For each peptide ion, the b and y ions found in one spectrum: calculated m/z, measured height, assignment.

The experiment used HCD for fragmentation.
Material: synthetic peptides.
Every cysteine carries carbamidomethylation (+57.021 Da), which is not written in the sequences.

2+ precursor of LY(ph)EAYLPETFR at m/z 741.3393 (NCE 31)
175.119 (4.0) [y1]
322.187 (3.0) [y2]
357.121 (46.0) [b2]
423.235 (7.0) [y3]
486.164 (38.0) [b3]
552.278 (3.0) [y4]
557.201 (32.0) [b4]
649.330 (100.0) [y5]
720.264 (9.0) [b5]
762.414 (41.0) [y6]
833.348 (2.0) [b6]
925.478 (38.0) [y7]
996.515 (31.0) [y8]
1125.557 (36.0) [y9]
1368.587 (8.0) [y10]

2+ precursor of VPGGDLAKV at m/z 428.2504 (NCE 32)
118.086 (9.0) [y1]
197.128 (6.0) [b2]
246.181 (23.0) [y2]
254.150 (1.0) [b3]
311.171 (2.0) [b4]
317.218 (6.0) [y3]
369.711 (3.0) [b8 2+]
378.716 (100.0) [y8 2+]
426.198 (2.0) [b5]
430.302 (6.0) [y4]
539.282 (2.0) [b6]
545.329 (1.0) [y5]
602.351 (6.0) [y6]
610.320 (2.0) [b7]
659.372 (39.0) [y7]
738.414 (2.0) [b8]
756.425 (28.0) [y8]

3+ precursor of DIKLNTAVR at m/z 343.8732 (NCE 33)
175.119 (100.0) [y1]
274.187 (31.3) [y2]
345.224 (23.9) [y3]
446.272 (10.4) [y4]
560.315 (16.4) [y5]
673.399 (14.9) [y6]

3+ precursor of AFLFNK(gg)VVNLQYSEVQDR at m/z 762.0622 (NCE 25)
175.119 (6.0) [y1]
219.113 (43.0) [b2]
290.146 (5.0) [y2]
332.197 (26.0) [b3]
418.204 (14.0) [y3]
448.709 (6.0) [y7 2+]
479.265 (2.0) [b4]
512.738 (6.0) [y8 2+]
517.273 (20.0) [y4]
569.280 (8.0) [y9 2+]
574.317 (8.0) [b9 2+]
593.308 (3.0) [b5]
626.302 (4.0) [y10 2+]
630.859 (6.0) [b10 2+]
646.315 (19.0) [y5]
675.836 (3.0) [y11 2+]
694.888 (4.0) [b11 2+]
725.370 (3.0) [y12 2+]
733.348 (68.0) [y6]
776.420 (3.0) [b12 2+]
835.446 (8.0) [b6]
846.439 (14.0) [y13 2+]
896.411 (100.0) [y7]
903.461 (24.0) [y14 2+]
934.515 (13.0) [b7]
976.995 (28.0) [y15 2+]
1024.469 (42.0) [y8]
1033.537 (30.0) [y16 2+]
1137.553 (11.0) [y9]
1147.626 (10.0) [b9]
1251.596 (13.0) [y10]
1350.665 (7.0) [y11]
1388.769 (3.0) [b11]
1449.733 (3.0) [y12]

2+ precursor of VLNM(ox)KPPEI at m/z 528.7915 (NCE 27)
132.102 (14.0) [y1]
213.160 (48.0) [b2]
327.203 (11.0) [b3]
350.197 (2.0) [b6 2+]
358.197 (7.0) [y3]
365.694 (2.0) [y6 2+]
398.723 (4.0) [b7 2+]
422.715 (55.0) [y7 2+]
455.250 (81.0) [y4]
463.244 (13.0) [b8 2+]
474.238 (5.0) [b4]
479.257 (46.0) [y8 2+]
583.345 (31.0) [y5]
602.333 (4.0) [b5]
699.386 (4.0) [b6]
730.380 (22.0) [y6]
844.423 (100.0) [y7]
925.481 (10.0) [b8]
957.507 (9.0) [y8]

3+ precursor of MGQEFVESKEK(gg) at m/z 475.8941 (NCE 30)
189.069 (22.0) [b2]
261.156 (15.0) [y1]
303.166 (4.0) [y4 2+]
317.128 (35.0) [b3]
390.198 (13.0) [y2]
446.170 (55.0) [b4]
518.293 (19.0) [y3]
593.239 (54.0) [b5]
605.325 (77.0) [y4]
619.307 (12.0) [y9 2+]
647.817 (8.0) [y10 2+]
692.307 (12.0) [b6]
734.368 (100.0) [y5]
833.436 (33.0) [y6]
980.505 (16.0) [y7]
1109.547 (10.0) [y8]

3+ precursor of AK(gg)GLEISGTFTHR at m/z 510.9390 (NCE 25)
175.119 (6.0) [y1]
207.116 (2.0) [y3 2+]
280.651 (6.0) [y4 2+]
307.169 (4.0) [b5 2+]
312.178 (6.0) [y2]
314.182 (15.0) [b2]
331.174 (8.0) [y5 2+]
359.685 (17.0) [y6 2+]
371.204 (2.0) [b3]
403.201 (34.0) [y7 2+]
407.227 (8.0) [b7 2+]
413.226 (20.0) [y3]
435.738 (2.0) [b8 2+]
459.743 (11.0) [y8 2+]
484.288 (4.0) [b4]
486.261 (4.0) [b9 2+]
524.265 (10.0) [y9 2+]
560.294 (30.0) [y4]
580.807 (4.0) [y10 2+]
609.317 (100.0) [y11 2+]
613.330 (52.0) [b5]
661.342 (16.0) [y5]
678.849 (2.0) [b12 2+]
718.363 (47.0) [y6]
726.414 (30.0) [b6]
805.395 (62.0) [y7]
813.446 (7.0) [b7]
870.468 (7.0) [b8]
918.479 (7.0) [y8]
971.516 (5.0) [b9]
1047.522 (3.0) [y9]

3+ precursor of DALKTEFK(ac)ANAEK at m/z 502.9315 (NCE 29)
147.113 (24.0) [y1]
187.071 (30.0) [b2]
276.155 (15.0) [y2]
300.155 (9.0) [b3]
347.193 (12.0) [y3]
351.693 (12.0) [y6 2+]
425.227 (10.0) [y7 2+]
428.250 (4.0) [b4]
461.235 (30.0) [y4]
529.298 (3.0) [b5]
532.273 (100.0) [y5]
604.320 (47.0) [y10 2+]
658.341 (17.0) [b6]
660.862 (55.0) [y11 2+]
702.378 (38.0) [y6]
805.409 (17.0) [b7]
849.446 (11.0) [y7]
978.489 (7.0) [y8]
1079.537 (32.0) [y9]